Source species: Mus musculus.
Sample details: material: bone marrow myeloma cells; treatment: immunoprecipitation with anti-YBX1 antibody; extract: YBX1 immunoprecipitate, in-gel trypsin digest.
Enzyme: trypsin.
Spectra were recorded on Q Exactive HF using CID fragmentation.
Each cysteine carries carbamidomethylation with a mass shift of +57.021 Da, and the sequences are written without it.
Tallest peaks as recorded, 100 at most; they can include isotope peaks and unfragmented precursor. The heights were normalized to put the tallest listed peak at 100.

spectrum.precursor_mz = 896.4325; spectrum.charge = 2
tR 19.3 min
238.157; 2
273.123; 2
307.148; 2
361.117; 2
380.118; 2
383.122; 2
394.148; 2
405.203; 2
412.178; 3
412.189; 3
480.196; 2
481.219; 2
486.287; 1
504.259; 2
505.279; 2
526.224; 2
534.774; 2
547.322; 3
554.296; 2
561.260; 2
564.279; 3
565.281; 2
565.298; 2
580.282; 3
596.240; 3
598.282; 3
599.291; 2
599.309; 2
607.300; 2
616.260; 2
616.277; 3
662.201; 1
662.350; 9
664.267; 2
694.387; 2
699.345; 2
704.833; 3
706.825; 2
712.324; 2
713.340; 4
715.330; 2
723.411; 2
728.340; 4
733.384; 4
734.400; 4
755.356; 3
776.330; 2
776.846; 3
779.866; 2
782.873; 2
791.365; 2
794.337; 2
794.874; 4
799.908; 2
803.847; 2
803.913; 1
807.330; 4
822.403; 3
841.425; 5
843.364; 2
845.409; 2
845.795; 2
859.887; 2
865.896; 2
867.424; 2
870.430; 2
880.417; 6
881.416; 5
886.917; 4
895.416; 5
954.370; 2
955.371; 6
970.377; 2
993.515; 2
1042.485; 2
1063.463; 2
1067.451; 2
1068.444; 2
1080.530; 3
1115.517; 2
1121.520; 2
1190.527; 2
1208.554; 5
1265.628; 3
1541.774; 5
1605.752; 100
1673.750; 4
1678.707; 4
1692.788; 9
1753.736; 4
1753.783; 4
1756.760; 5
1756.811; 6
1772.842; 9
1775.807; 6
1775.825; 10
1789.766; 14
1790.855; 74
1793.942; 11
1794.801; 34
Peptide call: VSPQDANSLM(+15.99)AN(+0.98)GTLTR
ID confidence: confident
Lower-ranked matches: n/a
Modifications: oxidation on M10 and deamidation on N12; Elemental formula: C72H122N22O29S; Calculated monoisotopic mass: 1790.8469 Da; Precursor mass error: +2.0 ppm; Backbone bonds with an ion: 10 of 16; Neutral mass: 1790.850 Da; Order not fixed by the main ion series: P3-D5, G13-R17
What each peak is: y5 = 547.322, y6 = 662.350, y7 = 733.384, y8 = 880.417, y9 = 993.515, y10 = 1080.530, y12 = 1265.628, y15 = 1605.752, y16 = 1692.788, b6 = 598.282, b7 = 712.324, y15-NH3++ = 794.874, b6-H2O = 580.282, int PQDAN = 526.224, y8 M+1 = 881.416